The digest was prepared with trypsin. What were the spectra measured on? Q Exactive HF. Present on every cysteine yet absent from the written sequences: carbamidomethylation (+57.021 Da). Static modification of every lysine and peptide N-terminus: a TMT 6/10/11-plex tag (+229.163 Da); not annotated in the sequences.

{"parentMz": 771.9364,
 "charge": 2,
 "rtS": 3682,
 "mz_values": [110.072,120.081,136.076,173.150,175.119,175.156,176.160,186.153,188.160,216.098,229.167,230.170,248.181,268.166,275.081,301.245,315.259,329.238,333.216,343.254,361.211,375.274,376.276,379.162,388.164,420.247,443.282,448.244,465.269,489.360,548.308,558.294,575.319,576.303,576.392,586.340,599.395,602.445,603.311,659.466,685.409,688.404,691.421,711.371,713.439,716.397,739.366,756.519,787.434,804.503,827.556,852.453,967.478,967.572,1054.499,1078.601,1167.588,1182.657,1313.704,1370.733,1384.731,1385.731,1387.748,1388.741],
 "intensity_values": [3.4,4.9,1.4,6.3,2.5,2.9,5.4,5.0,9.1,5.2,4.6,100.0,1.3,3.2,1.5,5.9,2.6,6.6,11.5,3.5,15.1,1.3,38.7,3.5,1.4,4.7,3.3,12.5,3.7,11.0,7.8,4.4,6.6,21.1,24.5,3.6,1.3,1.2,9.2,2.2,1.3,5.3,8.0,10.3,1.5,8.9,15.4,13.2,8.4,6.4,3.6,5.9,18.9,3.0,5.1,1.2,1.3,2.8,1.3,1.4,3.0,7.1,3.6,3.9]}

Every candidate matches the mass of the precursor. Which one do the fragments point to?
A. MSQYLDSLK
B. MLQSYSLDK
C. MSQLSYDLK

A (MSQYLDSLK). Count the b and y ions that match: 15 for A, 6 for B and 10 for C.

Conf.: 0.99
Assigned peaks:
mz,ion
376.28,y1 +K
489.36,y2 +L
576.39,y3 +S
691.42,y4 +D
804.50,y5 +L
967.57,y6 +Y
1182.66,y8 +SQ
361.21,b1 +M
448.24,b2 +S
576.30,b3 +Q
739.37,b4 +Y
852.45,b5 +L
967.48,b6 +D
1054.50,b7 +S
1167.59,b8 +L
1078.60,y7-NH3
558.29,b3-H2O
333.22,a1
420.25,a2
711.37,a4
216.10,internal SQ
379.16,internal SQY
136.08,Imm-Y
230.17,intact tag